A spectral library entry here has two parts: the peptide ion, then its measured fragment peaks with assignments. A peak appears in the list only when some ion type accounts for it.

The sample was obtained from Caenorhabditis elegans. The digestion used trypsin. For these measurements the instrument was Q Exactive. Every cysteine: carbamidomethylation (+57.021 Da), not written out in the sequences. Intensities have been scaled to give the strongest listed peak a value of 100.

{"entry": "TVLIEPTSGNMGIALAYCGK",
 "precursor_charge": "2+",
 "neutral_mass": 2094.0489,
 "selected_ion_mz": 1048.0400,
 "peakList": [[1668.764, 32, "y16"], [1539.730, 100, "y15"], [952.489, 18, "y9"], [895.479, 12, "y8"], [782.384, 39, "y7"], [770.367, 42, "y15(2+)"], [711.348, 14, "y6"], [598.264, 40, "y5"], [556.328, 9, "b5"], [527.229, 33, "y4"], [427.290, 13, "b4"], [364.165, 18, "y3"], [356.220, 12, "int. LIE"], [314.207, 93, "b3"], [201.123, 70, "b2"], [173.128, 19, "a2"]]}
How sure: probable

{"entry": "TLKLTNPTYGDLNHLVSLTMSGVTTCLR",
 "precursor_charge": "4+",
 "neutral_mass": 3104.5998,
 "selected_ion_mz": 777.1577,
 "peakList": [[1431.738, 1, "b13"], [1325.648, 3, "y12"], [1307.643, 1, "y12-H2O"], [1170.107, 6, "b22-H2O(2+)"], [1125.548, 7, "y10"], [1024.501, 13, "y9"], [982.031, 7, "b18-H2O(2+)"], [934.498, 16, "b17(2+)"], [925.996, 17, "b17-NH3(2+)"], [893.452, 57, "y8"], [890.984, 23, "b16(2+)"], [882.479, 5, "b16-NH3(2+)"], [875.447, 6, "y8-H2O"], [851.492, 4, "b8-H2O"], [841.447, 10, "b15(2+)"], [806.420, 52, "y7"], [784.909, 9, "b14(2+)"], [749.396, 25, "y6"], [671.408, 13, "b6"], [650.329, 100, "y5"], [632.320, 3, "y5-H2O"], [557.364, 4, "b5"], [549.282, 34, "y4"], [507.783, 4, "b9-H2O(2+)"], [456.318, 7, "b4"], [448.234, 14, "y3"], [438.307, 2, "b4-H2O"], [435.256, 1, "b8(2+)"], [431.207, 3, "y3-NH3"], [426.252, 4, "b8-H2O(2+)"], [394.706, 1, "y7-H2O(2+)"], [343.233, 3, "b3"], [325.668, 3, "y5(2+)"], [316.664, 1, "y5-H2O(2+)"], [302.172, 1, "int. SLT"], [288.203, 5, "y2"], [284.160, 6, "int. SLT-H2O"], [262.086, 1, "int. TC"], [251.150, 1, "int. HL"], [244.129, 1, "int. SGV"], [233.095, 3, "int. TM"], [215.139, 5, "b2"]]}
How sure: confident